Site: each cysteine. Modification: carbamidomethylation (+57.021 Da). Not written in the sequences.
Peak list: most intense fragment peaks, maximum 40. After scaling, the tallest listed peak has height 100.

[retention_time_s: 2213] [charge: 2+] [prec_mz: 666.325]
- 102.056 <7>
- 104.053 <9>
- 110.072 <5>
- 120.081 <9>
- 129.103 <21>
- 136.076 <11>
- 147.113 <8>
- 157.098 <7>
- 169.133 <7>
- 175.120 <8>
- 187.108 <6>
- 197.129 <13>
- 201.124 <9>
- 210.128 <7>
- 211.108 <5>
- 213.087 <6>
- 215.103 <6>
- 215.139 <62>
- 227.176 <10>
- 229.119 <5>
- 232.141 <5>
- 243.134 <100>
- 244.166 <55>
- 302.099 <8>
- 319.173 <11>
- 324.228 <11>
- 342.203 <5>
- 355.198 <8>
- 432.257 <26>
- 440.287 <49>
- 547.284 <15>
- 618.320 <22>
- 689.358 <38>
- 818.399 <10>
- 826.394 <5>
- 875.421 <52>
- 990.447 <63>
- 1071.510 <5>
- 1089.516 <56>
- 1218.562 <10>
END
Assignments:
- b2, 243.134
- y10, 990.447
- a2, 215.139
- y11, 1089.516
- y9, 875.421
- y7, 689.358
- y4, 432.257
- y6, 618.320
- y5, 547.284
- y3, 319.173
- y8, 818.399
- y12, 1218.562
- internal LS, 201.124
- internal DGE, 302.099
- y1, 175.120
- Imm-E, 102.056
- internal VD-CO, 187.108
- internal VD, 215.103
- internal EV, 229.119
- b3, 342.203
- y11-H2O, 1071.510
- y2, 232.141
- internal EV-H2O, 211.108
Best hit: IEVDGEAADLSGR 99%
Modified residues: none
Molecular formula: C54H90N16O23
Monoisotopic mass: 1330.6365 Da
Intensity explained: 69%
Bonds covered: 12 of 12
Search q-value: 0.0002
Source protein: Caldesmon-like isoform X1 (LOC116296751, A0A6P8I7L5)
Location: 192-204

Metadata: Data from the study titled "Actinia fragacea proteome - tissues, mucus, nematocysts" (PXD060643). The sample was prepared from Actinia fragacea. Sample details: extract: SDT buffer protein extract, trypsin digest. Peptides were produced with trypsin as the protease. Fragment spectra were generated by HCD and measured on Q Exactive HF.